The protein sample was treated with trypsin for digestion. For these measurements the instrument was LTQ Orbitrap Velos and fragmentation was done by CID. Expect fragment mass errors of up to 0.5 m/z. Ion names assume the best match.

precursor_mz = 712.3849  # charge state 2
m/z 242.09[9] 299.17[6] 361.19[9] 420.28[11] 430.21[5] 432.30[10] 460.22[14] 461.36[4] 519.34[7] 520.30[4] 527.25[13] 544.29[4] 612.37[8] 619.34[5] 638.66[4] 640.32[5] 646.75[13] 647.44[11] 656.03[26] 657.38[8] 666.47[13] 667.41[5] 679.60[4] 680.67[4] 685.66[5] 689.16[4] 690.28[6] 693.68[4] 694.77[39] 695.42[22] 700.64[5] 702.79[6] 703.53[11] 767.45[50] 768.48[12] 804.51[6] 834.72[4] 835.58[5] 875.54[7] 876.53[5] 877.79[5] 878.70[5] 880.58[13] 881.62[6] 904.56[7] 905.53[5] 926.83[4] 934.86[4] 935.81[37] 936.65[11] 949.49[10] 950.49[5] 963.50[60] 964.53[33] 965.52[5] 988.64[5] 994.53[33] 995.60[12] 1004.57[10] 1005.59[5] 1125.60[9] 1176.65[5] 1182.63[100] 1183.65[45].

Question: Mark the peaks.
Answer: y4 (420.28), y5 (519.34), y6 (666.47), y7 (767.45), y8 (880.58), y9 (994.53), y10 (1125.60), y11 (1182.63), y12++ (656.03), b2 (242.09), b3 (299.17), b4 (430.21), b5 (544.29), b6 (657.38), b8 (905.53), b9 (1004.57), b5-NH3 (527.25), b6-NH3 (640.32), prec-H2O++ (703.53), y6 isotope (667.41), y7 isotope (768.48), y8 isotope (881.62), y9 isotope (995.60), b9 isotope (1005.59), y11 isotope (1183.65)

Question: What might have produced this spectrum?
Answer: IQGMNITFVTTAK [99%]